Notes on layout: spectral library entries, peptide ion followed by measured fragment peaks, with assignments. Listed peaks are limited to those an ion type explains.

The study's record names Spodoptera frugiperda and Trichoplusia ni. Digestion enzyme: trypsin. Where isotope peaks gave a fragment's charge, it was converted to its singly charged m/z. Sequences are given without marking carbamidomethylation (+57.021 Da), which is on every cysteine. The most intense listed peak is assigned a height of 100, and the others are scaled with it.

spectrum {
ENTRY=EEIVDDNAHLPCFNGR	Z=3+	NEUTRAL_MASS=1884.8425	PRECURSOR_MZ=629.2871
mass | Relative intensity (%) | Ion
---: | ---: | ---:
750.334 | 100 | y6
863.418 | 29 | y7
259.092 | 25 | b2
185.165 | 22 | int. IV-28
110.072 | 22 | H immonium
1000.478 | 21 | y8
231.097 | 19 | a2
120.081 | 15 | F immonium
1415.610 | 13 | y12
241.082 | 13 | b2-18
175.119 | 9 | y1
251.150 | 8 | int. HL
1514.678 | 8 | y13
354.166 | 7 | b3-18
213.160 | 7 | int. IV
1300.586 | 5 | y11
223.155 | 5 | int. HL-28
}
Est. probability: 99%

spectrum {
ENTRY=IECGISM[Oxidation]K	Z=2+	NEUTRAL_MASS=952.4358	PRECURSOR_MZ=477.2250
mass | Relative intensity (%) | Ion
---: | ---: | ---:
215.139 | 100 | a2
647.319 | 70 | y6-64
381.180 | 49 | y3
317.182 | 47 | y3-64
243.134 | 36 | b2
487.288 | 31 | y5-64
711.316 | 29 | y6
133.043 | 28 | C(cam) immonium
551.286 | 24 | y5
776.360 | 24 | y7-64
129.102 | 23 | y1-18
331.143 | 21 | int. CGI
294.148 | 19 | y2
147.113 | 17 | y1
840.357 | 14 | y7
230.150 | 11 | y2-64
130.087 | 8 | y1-17
430.267 | 7 | y4-64
494.265 | 7 | y4
}
Est. probability: 99%

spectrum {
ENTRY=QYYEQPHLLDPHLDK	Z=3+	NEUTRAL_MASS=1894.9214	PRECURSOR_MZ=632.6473
mass | Relative intensity (%) | Ion
---: | ---: | ---:
136.076 | 100 | Y immonium
609.336 | 73 | y5
235.119 | 55 | int. PH
110.072 | 34 | H immonium
928.395 | 23 | b7-18
576.315 | 22 | int. PHLLD
463.231 | 19 | int. LDPH
1269.589 | 19 | b10-18
207.124 | 18 | int. PH-28
129.102 | 18 | y1-18
147.113 | 17 | y1
375.224 | 16 | y3
694.281 | 14 | b5-18
262.140 | 14 | y2
1184.647 | 13 | y10
264.134 | 12 | a2
274.119 | 12 | b2-18
512.286 | 11 | y4
348.203 | 11 | int. PHL
251.150 | 10 | int. HL
130.086 | 9 | y1-17
479.263 | 9 | int. HLLD
950.529 | 9 | y8
265.117 | 8 | int. YE-28
293.112 | 8 | int. YE
}
Est. probability: 99%

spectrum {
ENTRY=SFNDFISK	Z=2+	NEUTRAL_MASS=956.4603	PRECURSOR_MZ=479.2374
mass | Relative intensity (%) | Ion
---: | ---: | ---:
207.113 | 100 | a2
120.081 | 48 | F immonium
377.146 | 33 | int. FND
234.145 | 23 | y2
723.367 | 15 | y6
230.077 | 12 | int. ND
129.102 | 11 | y1-18
147.113 | 10 | y1
347.229 | 8 | y3
235.108 | 8 | b2
494.297 | 7 | y4
130.086 | 6 | y1-17
216.134 | 5 | y2-18
706.340 | 5 | y6-17
609.324 | 4 | y5
263.102 | 4 | int. DF
349.151 | 3 | b3
490.229 | 2 | int. NDFI
233.165 | 2 | int. FI-28
262.119 | 2 | int. FN
234.124 | 2 | int. FN-28
332.123 | 2 | b3-17
201.124 | 2 | int. IS
348.191 | 1 | int. FIS
261.159 | 1 | int. FI
217.097 | 1 | b2-18
202.082 | 1 | int. ND-28
}
Est. probability: 99%